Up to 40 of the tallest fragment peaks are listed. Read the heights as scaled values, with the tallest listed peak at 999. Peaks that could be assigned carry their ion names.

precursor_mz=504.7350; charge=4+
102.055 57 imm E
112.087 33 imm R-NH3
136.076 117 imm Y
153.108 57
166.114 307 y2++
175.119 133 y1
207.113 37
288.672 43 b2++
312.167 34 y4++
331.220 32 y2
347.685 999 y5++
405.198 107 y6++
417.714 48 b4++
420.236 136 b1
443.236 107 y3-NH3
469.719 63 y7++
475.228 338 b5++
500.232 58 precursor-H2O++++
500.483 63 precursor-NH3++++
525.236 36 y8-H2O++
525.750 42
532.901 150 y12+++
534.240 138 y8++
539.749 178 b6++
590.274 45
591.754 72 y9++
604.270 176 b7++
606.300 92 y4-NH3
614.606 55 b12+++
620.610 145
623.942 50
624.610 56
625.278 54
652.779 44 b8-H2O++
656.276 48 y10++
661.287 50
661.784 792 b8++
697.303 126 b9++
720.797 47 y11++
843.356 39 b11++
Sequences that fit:
- (+304.21)-DREEDEEDAYERR (prob. 0.99)
Mods: an iTRAQ 8-plex tag on the N-terminus
Formula: C74[13C]7H126N25[15N]O34
Theoretical neutral mass: 2014.9135 Da
Error: -1.3 ppm
Intensity explained: 90%
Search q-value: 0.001

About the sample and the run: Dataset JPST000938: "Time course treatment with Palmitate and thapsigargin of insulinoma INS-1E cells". Organism of origin: Rattus rattus. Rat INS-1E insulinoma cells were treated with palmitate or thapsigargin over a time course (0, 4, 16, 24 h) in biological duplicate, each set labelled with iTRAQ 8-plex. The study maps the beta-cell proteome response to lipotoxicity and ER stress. Recorded for this sample: material: INS-1E insulinoma cells; strain: INS-1E. Proteins were subjected to digestion with trypsin. Spectra were acquired by HCD fragmentation; the instrument was LTQ Orbitrap Velos.